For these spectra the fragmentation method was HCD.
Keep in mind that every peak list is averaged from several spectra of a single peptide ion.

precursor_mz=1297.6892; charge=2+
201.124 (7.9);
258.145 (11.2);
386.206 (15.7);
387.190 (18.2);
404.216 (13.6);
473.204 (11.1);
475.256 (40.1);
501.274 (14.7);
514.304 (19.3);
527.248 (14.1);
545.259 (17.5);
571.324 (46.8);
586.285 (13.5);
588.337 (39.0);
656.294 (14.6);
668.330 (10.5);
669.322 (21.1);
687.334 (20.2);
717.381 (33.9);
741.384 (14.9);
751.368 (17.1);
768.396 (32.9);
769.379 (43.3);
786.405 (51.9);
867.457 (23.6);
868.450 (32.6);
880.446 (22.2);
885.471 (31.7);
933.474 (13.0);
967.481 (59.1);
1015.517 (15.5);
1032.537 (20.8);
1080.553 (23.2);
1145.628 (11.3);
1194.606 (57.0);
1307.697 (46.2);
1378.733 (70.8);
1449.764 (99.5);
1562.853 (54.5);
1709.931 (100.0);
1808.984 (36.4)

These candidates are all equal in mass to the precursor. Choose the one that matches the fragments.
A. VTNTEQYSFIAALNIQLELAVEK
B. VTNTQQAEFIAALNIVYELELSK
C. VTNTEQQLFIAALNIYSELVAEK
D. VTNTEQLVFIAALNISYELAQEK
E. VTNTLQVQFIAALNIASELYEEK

D

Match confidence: confident
Peak annotations:
201.124 → b2
258.145 → y2-H2O
386.206 → y3-H2O
387.190 → y3-NH3
404.216 → y3
473.204 → NTEQ internal
475.256 → y4
527.248 → b5-H2O
545.259 → b5
588.337 → y5
656.294 → b6-NH3
717.381 → y6
768.396 → b7-H2O
769.379 → b7-NH3
786.405 → b7
867.457 → b8-H2O
868.450 → b8-NH3
880.446 → y7
885.471 → b8
967.481 → y8
1015.517 → b9-NH3
1032.537 → b9
1080.553 → y9
1145.628 → b10
1194.606 → y10
1307.697 → y11
1378.733 → y12
1449.764 → y13
1562.853 → y14
1709.931 → y15
1808.984 → y16